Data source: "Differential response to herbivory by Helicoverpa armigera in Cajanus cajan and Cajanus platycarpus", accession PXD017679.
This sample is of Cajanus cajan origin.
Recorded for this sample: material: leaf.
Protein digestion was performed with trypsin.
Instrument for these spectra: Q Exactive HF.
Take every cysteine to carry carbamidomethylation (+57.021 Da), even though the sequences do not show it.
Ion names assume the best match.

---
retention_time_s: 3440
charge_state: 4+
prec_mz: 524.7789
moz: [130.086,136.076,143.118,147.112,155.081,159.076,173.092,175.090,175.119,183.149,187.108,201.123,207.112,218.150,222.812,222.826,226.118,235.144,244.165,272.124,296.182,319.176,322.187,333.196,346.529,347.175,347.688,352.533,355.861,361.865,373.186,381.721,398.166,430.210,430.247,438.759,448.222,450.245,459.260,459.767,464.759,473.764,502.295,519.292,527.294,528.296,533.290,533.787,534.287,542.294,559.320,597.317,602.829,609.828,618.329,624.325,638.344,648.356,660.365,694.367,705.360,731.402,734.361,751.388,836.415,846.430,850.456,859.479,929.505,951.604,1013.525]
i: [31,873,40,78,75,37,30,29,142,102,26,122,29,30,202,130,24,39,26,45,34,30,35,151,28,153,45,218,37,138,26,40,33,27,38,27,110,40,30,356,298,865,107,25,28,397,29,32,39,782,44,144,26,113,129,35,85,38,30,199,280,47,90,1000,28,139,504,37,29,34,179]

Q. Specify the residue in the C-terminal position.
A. It is arginine (R).

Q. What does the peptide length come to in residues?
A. Length: 18 residues.

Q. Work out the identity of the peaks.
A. 751.388 = y6 | 136.076 = imm Y | 473.764 = b9²⁺ | 542.294 = b10²⁺ | 850.456 = y7 | 464.759 = b9-H2O²⁺ | 694.367 = y5 | 1013.525 = y8 | 333.196 = b6²⁺ | 597.317 = y4 | 175.119 = y1 | 361.865 = b10³⁺ | 734.361 = y6-NH3 | 155.081 = int GP | 347.688 = y5²⁺ | 381.721 = b7²⁺ | 450.245 = y3 | 534.287 = b10-H2O²⁺+2i | 430.247 = b8²⁺ | 648.356 = b6-NH3 | 159.076 = int TG | 322.187 = y2 | 296.182 = b2-NH3 | 533.787 = b10-H2O²⁺+i | 533.290 = b10-H2O²⁺ | 430.210 = int GPFQ | 373.186 = int PFQ

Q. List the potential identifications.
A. {"RRPPTGPPSHYVGPFQFR": 0.99}

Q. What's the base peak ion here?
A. The signal at m/z 751.388 is annotated y6: the last 6 residues (GPFQFR), charge 1+.

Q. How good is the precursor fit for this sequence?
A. m/z calculated: 524.7789. Resulting error: 0.0 ppm.